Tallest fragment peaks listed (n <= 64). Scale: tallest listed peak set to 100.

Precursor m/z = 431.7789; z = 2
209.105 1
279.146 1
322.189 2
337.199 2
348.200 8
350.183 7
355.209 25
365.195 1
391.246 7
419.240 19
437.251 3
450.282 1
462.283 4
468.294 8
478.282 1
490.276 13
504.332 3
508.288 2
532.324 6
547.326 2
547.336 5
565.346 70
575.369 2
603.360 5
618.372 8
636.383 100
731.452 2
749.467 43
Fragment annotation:
mz,ion
355.209,y3 +HAK
468.294,y4 +L
565.346,y5 +P
636.383,y6 +A
749.467,y7 +L
337.199,y3-H2O
450.282,y4-H2O
209.105,HA internal
322.189,LHA internal
348.200,PLH internal
419.240,APLH internal
Match: ILAPLHAK
Conf.: firm
Mods: none
Monoisotopic mass: 861.5436 Da
Mass error: -0.4 ppm
Matched intensity: 80%
Bond coverage: 5 of 7
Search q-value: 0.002
Taxon: Chryseobacterium nematophagum
Cleavage: one end was not made by the enzyme
Order not shown by the fragments: H6-K8

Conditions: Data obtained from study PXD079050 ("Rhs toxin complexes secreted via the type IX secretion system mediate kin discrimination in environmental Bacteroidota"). Source species: Chryseobacterium nematophagum. The sample: material: culture supernatant (secreted proteins); genotype: wild type; time: overnight culture; extract: TCA precipitation. The digest was prepared with trypsin. Data acquired on timsTOF HT.